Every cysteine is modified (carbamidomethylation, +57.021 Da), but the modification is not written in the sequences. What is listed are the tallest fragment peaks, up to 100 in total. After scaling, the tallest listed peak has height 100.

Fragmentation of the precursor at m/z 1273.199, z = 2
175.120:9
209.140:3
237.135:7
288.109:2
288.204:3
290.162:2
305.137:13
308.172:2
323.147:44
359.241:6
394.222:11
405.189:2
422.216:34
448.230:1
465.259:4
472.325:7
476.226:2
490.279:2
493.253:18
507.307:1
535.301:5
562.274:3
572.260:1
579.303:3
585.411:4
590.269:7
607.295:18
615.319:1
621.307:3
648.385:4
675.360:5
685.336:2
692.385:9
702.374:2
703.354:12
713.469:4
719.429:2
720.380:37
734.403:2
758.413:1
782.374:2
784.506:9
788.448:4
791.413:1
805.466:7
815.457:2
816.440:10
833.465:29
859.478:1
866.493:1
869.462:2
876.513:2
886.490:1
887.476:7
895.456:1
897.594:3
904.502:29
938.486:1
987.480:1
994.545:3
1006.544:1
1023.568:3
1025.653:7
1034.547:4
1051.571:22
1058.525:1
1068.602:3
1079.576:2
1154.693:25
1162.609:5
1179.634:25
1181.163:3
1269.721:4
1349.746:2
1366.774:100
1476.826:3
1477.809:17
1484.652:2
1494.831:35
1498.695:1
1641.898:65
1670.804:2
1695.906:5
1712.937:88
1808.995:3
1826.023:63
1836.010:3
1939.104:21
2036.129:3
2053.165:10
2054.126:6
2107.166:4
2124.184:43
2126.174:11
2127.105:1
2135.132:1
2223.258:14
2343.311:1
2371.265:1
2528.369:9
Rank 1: GQHVANLLAFQPDEQIAQILAIR (99%)
Formula: C114H185N33O33 | Monoisotopic mass: 2544.3813 Da | Intensity explained: 90% | Backbone bonds with an ion: 20 of 22 | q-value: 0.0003
Fragment matches:
y12	1366.774
y15	1712.937
y14	1641.898
y16	1826.023
b3	323.147
y19	2124.184
b7	720.380
y13	1494.831
b4	422.216
b8	833.465
b9	904.502
y10	1154.693
b11	1179.634
b10	1051.571
y17	1939.104
b5	493.253
b6	607.295
y13-NH3	1477.809
y20	2223.258
b3-H2O	305.137
b7-NH3	703.354
a4	394.222
b8-NH3	816.440
y18	2053.165
y1	175.120
a7	692.385
y7	784.506
b6-NH3	590.269
b9-NH3	887.476
internal HV	237.135
y9	1025.653
y4	472.325
a8	805.466
y3	359.241
b11-NH3	1162.609
y15-NH3	1695.906
y6	713.469
b10-NH3	1034.547
y5	585.411
y11	1269.721
y19-NH3	2107.166
a5	465.259
internal HV-CO	209.140
y18-NH3	2036.129
y8	897.594
y13-H2O	1476.826
a6	579.303
y2	288.204
y16-NH3	1808.995
y12-NH3	1349.746
internal HVA	308.172
b7-H2O	702.374
b8-H2O	815.457
a9	876.513
b5-NH3	476.226
b4-NH3	405.189
b22	2371.265
b9-H2O	886.490

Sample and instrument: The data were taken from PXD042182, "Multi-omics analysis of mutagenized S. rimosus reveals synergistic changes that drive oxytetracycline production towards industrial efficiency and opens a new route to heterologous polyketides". Organism: Streptomyces rimosus subsp. rimosus. Sample details: material: cells. Proteins were subjected to digestion with trypsin. Instrument of acquisition: Q Exactive HF. Fragments with a clear isotope pattern were recalculated as singly charged ions.